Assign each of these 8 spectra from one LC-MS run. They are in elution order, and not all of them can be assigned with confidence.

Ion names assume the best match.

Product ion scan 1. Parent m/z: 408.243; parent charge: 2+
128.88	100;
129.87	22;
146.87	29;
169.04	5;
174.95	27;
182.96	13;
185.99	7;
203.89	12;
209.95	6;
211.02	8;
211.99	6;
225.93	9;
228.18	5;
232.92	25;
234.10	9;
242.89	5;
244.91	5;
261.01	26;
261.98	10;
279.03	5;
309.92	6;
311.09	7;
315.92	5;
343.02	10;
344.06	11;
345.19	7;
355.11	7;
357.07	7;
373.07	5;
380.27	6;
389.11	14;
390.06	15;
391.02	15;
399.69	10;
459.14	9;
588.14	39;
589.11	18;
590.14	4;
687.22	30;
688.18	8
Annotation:
588.14	y5
687.22	y6
174.95	y1
589.11	y5 isotope
344.06	y6++
459.14	y4
211.02	b2-NH3
688.18	y6 isotope
357.07	b3
209.95	b2-H2O
228.18	b2
Peptide candidates:
1) KVENAVR | 98%
Theoretical neutral mass: 814.4661 Da | Explained intensity: 30% | From protein: Zinc/cadmium/lead-transporting P-type ATPase (zntA, P37617)

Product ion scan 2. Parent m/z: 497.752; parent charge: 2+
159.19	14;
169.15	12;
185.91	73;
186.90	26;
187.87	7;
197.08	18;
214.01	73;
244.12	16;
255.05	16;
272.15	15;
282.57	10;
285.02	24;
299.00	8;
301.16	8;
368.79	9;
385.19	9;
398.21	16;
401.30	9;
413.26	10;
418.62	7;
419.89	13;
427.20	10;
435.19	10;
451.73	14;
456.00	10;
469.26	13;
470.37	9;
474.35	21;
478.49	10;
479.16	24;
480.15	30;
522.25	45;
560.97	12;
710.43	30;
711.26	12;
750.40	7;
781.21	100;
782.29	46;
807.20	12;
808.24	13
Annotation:
781.21	y7
214.01	b2
185.91	a2
782.29	y7 isotope
710.43	y6
285.02	b3
197.08	b2-NH3
244.12	y2-H2O
711.26	y6 isotope
Peptide candidates:
1) NVAGYDLSR | 70%

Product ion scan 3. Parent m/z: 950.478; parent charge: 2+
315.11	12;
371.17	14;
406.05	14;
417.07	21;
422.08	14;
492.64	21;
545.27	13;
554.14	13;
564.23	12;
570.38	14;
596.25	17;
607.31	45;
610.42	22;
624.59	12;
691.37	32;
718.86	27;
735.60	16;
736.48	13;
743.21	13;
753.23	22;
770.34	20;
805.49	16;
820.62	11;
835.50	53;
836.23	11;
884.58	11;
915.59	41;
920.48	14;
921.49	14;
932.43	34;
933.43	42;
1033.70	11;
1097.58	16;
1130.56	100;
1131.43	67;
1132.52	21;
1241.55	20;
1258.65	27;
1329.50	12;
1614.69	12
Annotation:
1130.56	y9
1131.43	y9 isotope
691.37	y5
1258.65	y10
1241.55	y10-NH3
770.34	b8
920.48	y7
554.14	b6-NH3
1033.70	y8
Peptide candidates:
1) TVAANNAQPLTQDQC[Carbamidomethyl]LR | 90%
Theoretical neutral mass: 1898.9269 Da | Explained intensity: 33% | From protein: Uncharacterized protein YjeJ (yjeJ, P39279)

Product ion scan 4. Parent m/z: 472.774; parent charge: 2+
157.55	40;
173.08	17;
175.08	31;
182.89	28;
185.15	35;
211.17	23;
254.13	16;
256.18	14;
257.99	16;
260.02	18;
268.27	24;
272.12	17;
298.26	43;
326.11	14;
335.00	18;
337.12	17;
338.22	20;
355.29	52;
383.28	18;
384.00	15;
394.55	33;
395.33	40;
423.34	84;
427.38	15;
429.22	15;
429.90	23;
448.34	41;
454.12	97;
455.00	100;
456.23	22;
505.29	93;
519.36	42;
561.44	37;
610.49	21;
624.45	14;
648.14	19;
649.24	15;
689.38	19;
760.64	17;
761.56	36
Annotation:
448.34	y3
561.44	y4
185.15	b2
175.08	y1
610.49	b6
689.38	y5
335.00	y2
760.64	y6
256.18	b3
Peptide candidates:
1) ALAQLLC[Carbamidomethyl]R | 99%
Theoretical neutral mass: 943.5273 Da | Explained intensity: 19% | From protein: L-seryl-tRNA(Sec) selenium transferase (selA, P0A822)

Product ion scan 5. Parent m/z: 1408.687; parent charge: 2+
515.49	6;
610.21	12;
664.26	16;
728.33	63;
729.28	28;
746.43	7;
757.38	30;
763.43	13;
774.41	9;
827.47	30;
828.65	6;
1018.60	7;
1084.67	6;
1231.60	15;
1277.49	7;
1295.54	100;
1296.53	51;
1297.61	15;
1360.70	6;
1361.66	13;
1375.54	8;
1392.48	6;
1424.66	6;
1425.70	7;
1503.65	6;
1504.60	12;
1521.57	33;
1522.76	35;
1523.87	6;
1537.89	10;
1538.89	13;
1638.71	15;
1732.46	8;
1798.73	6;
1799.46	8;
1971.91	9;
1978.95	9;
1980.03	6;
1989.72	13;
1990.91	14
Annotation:
1295.54	y12
728.33	y6
1296.53	y12 isotope
1522.76	b14 isotope
1521.57	b14
827.47	y7
757.38	b8-NH3
729.28	y6 isotope
1638.71	y15
1990.91	b19 isotope
1989.72	b19
1504.60	b14-NH3
610.21	b7-NH3
1537.89	y14
774.41	b8
1971.91	b19-H2O
1732.46	b16
1375.54	b13-NH3
1018.60	b10
746.43	a8
1277.49	y12-H2O
1084.67	y10
1798.73	y16
1392.48	b13
1503.65	b14-H2O
828.65	y7 isotope
1424.66	y13
Peptide candidates:
1) AGIEAANFPFC[Carbamidomethyl]TIEPNTGVVPM[Oxidation]PDPR | 90%
Theoretical neutral mass: 2815.3309 Da | Explained intensity: 80% | From protein: Ribosome-binding ATPase YchF (ychF, P0ABU3)

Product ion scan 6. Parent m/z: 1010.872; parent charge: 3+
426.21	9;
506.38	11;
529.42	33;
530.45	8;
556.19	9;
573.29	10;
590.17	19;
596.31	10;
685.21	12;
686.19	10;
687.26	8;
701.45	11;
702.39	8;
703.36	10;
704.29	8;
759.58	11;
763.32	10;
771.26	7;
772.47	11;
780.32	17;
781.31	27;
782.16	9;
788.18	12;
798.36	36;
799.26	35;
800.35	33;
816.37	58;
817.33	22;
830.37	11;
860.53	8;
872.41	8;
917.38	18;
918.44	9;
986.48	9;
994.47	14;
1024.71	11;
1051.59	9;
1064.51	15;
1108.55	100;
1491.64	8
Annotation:
1108.55	y21++
816.37	b7
798.36	b7-H2O
529.42	y5
817.33	b7 isotope
917.38	y9
1064.51	y10
994.47	b9-H2O
685.21	b6-H2O
701.45	y7
830.37	y8
703.36	b6
918.44	y9 isotope
530.45	y5 isotope
771.26	y22-NH3+++
Peptide candidates:
1) LLTTC[Carbamidomethyl]NIPVPSDVRVATEFSETAPATLK | 90%
Theoretical neutral mass: 3029.5743 Da | Explained intensity: 53% | From protein: Phosphoglycerate kinase (pgk, Q8XD03)

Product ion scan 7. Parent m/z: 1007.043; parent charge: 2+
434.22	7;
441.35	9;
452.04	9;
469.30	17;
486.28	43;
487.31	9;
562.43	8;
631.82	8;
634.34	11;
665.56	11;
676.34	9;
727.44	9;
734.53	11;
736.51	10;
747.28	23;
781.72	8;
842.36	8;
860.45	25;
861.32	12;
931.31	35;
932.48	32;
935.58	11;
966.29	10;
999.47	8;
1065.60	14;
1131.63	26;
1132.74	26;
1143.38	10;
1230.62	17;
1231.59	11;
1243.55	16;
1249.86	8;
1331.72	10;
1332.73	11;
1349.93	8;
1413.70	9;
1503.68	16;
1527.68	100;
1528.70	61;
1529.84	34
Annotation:
1527.68	y15
1528.70	y15 isotope
486.28	b5
931.31	y9
1131.63	y11
860.45	y8
747.28	y7
1230.62	y12
469.30	b5-NH3
1065.60	b11-NH3
861.32	y8 isotope
1231.59	y12 isotope
1331.72	y13
487.31	b5 isotope
676.34	y6
1413.70	y14-NH3
842.36	y8-H2O
1249.86	b13-NH3
Peptide candidates:
1) SNANVPVTVTVALADDLTGR | 90%
Theoretical neutral mass: 2012.0538 Da | Explained intensity: 60% | From protein: Putative lipoprotein AcfD homolog (yghJ, P0CK95)

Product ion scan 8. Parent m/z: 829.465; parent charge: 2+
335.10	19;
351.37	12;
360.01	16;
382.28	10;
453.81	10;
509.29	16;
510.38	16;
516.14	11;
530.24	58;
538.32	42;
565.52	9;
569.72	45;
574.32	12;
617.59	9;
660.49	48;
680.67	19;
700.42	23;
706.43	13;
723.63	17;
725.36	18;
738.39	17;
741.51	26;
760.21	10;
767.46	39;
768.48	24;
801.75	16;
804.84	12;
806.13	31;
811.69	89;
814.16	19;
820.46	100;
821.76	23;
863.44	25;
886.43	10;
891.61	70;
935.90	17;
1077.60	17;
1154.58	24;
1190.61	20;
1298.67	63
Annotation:
891.61	y8
1298.67	y11
767.46	b6
768.48	b6 isotope
723.63	y12++
360.01	b3
Peptide candidates:
1) VLFPYFAGFSQLLR | 90%
Theoretical neutral mass: 1656.9028 Da | Explained intensity: 21% | From protein: Fatty acid oxidation complex subunit alpha (fadB, Q8X8I2)

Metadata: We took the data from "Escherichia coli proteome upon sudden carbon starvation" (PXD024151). In terms of species, the sample is from Escherichia coli. Sample conditions: material: cells. Cleaved with trypsin. The fragmentation method was CID, and the measurements were made on LTQ Orbitrap Elite. The fragment scans are low resolution (about ±0.5 m/z).